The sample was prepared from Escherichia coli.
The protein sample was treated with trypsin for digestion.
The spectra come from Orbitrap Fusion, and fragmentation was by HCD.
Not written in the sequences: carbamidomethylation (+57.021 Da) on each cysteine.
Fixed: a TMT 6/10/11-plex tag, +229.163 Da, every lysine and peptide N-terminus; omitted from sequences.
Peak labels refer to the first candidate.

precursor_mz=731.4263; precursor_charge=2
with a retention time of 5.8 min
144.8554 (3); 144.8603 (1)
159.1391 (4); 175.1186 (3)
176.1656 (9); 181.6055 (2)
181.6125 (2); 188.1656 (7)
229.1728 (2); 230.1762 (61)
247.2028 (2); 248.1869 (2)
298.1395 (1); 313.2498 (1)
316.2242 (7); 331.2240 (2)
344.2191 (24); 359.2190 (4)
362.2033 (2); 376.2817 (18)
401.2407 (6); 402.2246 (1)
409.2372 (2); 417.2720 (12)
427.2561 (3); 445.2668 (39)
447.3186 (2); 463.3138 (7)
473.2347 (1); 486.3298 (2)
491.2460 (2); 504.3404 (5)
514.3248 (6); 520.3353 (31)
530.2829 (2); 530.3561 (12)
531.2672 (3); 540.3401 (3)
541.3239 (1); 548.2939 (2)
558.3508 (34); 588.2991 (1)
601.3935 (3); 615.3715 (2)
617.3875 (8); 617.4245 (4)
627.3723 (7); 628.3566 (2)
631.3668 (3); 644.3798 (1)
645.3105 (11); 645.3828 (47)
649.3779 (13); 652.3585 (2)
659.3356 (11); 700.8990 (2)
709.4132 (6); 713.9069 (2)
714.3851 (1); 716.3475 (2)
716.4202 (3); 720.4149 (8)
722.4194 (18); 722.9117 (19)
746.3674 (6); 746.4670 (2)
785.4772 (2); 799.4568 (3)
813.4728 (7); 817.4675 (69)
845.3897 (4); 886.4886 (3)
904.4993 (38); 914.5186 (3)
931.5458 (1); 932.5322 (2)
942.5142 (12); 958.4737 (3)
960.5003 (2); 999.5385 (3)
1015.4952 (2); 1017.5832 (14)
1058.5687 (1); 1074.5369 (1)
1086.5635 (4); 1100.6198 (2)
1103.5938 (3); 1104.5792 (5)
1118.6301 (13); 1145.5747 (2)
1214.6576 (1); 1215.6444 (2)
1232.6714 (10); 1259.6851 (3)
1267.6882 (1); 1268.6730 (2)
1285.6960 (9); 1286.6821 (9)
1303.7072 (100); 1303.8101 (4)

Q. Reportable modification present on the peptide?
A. No.

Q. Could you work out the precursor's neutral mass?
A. That works out to 1460.838 Da: (m/z − 1.00728) × 2.

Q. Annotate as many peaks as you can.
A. y1 +K 376.2817, y2 +S 463.3138, y3 +G 520.3353, y4 +E 649.3779, y5 +A 720.4149, y6 +P 817.4675, y6++ 409.2372, y7 +S 904.4993, y8 +L 1017.5832, y9 +T 1118.6301, b1 +N 344.2191, b2 +T 445.2668, b3 +L 558.3508, b4 +S 645.3828, b6 +PA 813.4728, b7 +E 942.5142, b8 +G 999.5385, b9 +S 1086.5635, y4-H2O 631.3668, y6-H2O 799.4568, y7-H2O 886.4886, y9-H2O 1100.6198, b2-H2O 427.2561, b3-H2O 540.3401, b3-NH3 541.3239, b4-H2O 627.3723, b4-NH3 628.3566, a1 316.2242, a2 417.2720, a3 530.3561, a4 617.3875, a6 785.4772, a7 914.5186, precursor-H2O++ 722.4194, precursor-NH3++ 722.9117, internal PAE 298.1395

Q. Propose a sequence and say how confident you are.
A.
1. NTLSPAEGSK, almost certain, 99%

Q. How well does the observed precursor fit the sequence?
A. The deviation from the calculated m/z of 731.4193 is +9.6 ppm.

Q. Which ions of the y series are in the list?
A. y1, y2, y3, y4, y5, y6, y7, y8 and y9.